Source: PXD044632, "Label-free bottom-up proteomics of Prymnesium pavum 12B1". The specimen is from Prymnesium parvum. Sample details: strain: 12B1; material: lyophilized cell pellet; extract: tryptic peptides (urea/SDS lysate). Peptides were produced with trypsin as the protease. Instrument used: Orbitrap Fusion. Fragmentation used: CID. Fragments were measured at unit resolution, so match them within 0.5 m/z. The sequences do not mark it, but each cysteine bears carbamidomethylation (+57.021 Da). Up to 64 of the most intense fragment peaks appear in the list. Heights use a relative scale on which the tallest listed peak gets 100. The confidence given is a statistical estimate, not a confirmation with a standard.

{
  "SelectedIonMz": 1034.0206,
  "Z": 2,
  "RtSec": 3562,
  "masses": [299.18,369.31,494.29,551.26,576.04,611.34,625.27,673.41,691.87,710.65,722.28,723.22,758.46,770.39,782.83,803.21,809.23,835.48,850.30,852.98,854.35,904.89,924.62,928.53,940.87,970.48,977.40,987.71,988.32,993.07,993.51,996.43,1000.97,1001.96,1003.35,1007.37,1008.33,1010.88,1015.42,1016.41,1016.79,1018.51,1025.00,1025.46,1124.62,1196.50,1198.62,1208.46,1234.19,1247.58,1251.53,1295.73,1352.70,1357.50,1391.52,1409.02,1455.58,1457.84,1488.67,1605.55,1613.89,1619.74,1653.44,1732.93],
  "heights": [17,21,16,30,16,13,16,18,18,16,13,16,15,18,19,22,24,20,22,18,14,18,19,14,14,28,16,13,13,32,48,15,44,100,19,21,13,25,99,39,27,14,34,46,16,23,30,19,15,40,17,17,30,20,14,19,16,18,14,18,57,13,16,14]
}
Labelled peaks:
1613.89	y15
1025.00	parent-H2O(2+)
1198.62	b11-NH3 or y11-NH3
551.26	y5
835.48	b8-NH3 or y8-NH3
1457.84	y13
723.22	y7
494.29	y4 or b5-NH3
Proposed peptide: QLLVGVNKM(ox)DTETAGPYSK
Assignment confidence: very likely, 90%
Mods: oxidation on M9
Chemical formula: C89H147N23O31S
Calculated mass: 2066.0354 Da
Cleavages seen: 4 of 18